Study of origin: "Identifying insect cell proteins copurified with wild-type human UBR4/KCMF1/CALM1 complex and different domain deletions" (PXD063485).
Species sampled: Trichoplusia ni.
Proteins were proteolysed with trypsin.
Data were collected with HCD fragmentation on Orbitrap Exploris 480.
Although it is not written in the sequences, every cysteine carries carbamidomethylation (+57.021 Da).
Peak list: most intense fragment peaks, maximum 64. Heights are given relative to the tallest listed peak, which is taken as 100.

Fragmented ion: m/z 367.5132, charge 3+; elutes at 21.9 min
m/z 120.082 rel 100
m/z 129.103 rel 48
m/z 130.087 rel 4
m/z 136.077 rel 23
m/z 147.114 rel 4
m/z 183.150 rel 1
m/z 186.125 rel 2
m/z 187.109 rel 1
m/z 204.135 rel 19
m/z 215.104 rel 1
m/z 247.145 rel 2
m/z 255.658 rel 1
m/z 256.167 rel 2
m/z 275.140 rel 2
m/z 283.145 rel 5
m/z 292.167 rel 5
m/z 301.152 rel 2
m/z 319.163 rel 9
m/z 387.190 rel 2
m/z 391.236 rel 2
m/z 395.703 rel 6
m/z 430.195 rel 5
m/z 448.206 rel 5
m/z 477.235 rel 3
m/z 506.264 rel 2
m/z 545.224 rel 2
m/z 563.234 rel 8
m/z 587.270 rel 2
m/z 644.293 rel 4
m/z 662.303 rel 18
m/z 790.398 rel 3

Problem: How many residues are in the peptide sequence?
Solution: Peptide length = 9 residues.

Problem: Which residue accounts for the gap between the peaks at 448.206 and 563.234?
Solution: The spacing comes out at 115.028. That corresponds to aspartate (D), residue mass 115.027.

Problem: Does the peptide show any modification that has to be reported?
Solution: Yep: deamidation on N7.

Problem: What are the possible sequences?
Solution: FYKVDEN(deam)GK
How sure: 0.99

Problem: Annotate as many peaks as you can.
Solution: 120.082 (imm F), 129.103 (y_1-H2O), 136.077 (imm Y), 204.135 (y_2), 662.303 (y_6), 319.163 (y_3), 563.234 (y_5), 395.703 (y_7^2), 448.206 (y_4), 292.167 (YK internal), 430.195 (y_4-H2O), 283.145 (a_2), 644.293 (y_6-H2O), 147.114 (y_1), 130.087 (y_1-NH3), 790.398 (y_7), 477.235 (y_8^2), 387.190 (y_7-NH3^2), 391.236 (YKV internal), 186.125 (y_2-H2O), 301.152 (y_3-H2O), 506.264 (YKVD internal), 545.224 (y_5-H2O), 187.109 (y_2-NH3), 215.104 (VD internal)

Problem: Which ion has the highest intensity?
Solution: It is imm F at m/z 120.082: the immonium ion of phenylalanine.